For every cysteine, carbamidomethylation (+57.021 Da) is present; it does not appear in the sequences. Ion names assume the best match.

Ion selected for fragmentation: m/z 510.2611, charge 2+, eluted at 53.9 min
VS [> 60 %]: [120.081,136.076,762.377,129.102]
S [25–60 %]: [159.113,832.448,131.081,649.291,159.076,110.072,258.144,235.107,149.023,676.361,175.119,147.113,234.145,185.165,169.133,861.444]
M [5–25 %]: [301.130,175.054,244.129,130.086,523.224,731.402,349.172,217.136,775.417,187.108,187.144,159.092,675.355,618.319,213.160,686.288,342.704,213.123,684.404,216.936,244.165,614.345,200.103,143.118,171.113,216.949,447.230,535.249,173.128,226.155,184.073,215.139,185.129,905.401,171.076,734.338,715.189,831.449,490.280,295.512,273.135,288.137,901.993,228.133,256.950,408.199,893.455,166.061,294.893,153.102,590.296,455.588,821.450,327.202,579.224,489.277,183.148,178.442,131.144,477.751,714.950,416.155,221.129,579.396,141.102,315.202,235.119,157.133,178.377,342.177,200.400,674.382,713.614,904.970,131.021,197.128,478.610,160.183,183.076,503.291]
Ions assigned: y_1 +K at 147.11, y_2 +S at 234.15, y_3 +D at 349.17, y_4 +W at 535.25, y_5 +N at 649.29, y_6 +L at 762.38, y_7 +V at 861.44, b_2 +SA at 159.08, b_3 +V at 258.14, y_1-H2O at 129.10, y_1-NH3 at 130.09, a_2 at 131.08, internal-VLN at 327.20, internal-NWD at 416.16, immonium W at 159.09
Putative peptide: SAVLNWDSK
Confidence: 0.99
Other contenders: none in contention
Modifications: none
Calculated mass: 1018.5084 Da
Share of listed intensity explained: 27%
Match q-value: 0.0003
Protein: cellulase (A0A0F7ST51)
Residues: 305-313
Precursor neutral mass: 1018.508 Da

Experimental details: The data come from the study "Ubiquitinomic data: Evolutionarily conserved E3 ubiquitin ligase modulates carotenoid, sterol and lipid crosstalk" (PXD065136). Taxon: Phaffia rhodozyma. Sample details: strain: CBS 6938; genotype: wild type; material: cells; time: 12 h culture; extract: K-ε-GG ubiquitin remnant peptide enrichment. The protease used was trypsin. The measurements used Q Exactive HF-X as the mass spectrometer and HCD for fragmentation.